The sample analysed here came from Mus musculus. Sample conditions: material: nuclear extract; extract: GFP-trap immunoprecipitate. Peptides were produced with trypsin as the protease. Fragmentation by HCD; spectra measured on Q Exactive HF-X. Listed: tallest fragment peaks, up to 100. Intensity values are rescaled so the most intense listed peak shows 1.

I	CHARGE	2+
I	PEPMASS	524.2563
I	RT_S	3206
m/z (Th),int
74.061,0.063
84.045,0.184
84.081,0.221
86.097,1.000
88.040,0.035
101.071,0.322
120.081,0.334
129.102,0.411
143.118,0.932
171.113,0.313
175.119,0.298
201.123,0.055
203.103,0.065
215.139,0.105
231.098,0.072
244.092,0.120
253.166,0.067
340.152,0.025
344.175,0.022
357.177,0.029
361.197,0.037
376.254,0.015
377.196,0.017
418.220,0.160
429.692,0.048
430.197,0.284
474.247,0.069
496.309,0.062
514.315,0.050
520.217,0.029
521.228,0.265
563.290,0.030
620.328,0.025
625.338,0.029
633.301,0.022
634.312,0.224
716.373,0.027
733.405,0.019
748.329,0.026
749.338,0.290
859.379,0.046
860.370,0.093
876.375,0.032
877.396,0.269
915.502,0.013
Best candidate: AVQDLCGWR
Conf.: secure
Modified residues: none | Calculated monoisotopic mass: 1046.4967 Da | Precursor error: +1.2 ppm | Intensity explained: 72% | Protein: Protein RCC2 (Rcc2, Q8BK67) | Position in protein: 421-429 | Species: Mus musculus | Order taken from the database: A1-V2
Peak annotations: immonium Q-NH3 = 84.045 | immonium L/I = 86.097 | immonium D = 88.040 | immonium Q = 101.071 | a(2) = 143.118 | b(2) = 171.113 | y(1) = 175.119 | int(QD) = 244.092 | y(2)-NH3 = 344.175 | int(QDL) = 357.177 | y(2) = 361.197 | y(3) = 418.220 | y(7)-H2O++ = 430.197 | y(4) = 521.228 | y(5) = 634.312 | y(6) = 749.338 | y(7)-H2O = 859.379 | y(7)-NH3 = 860.370 | y(7) = 877.396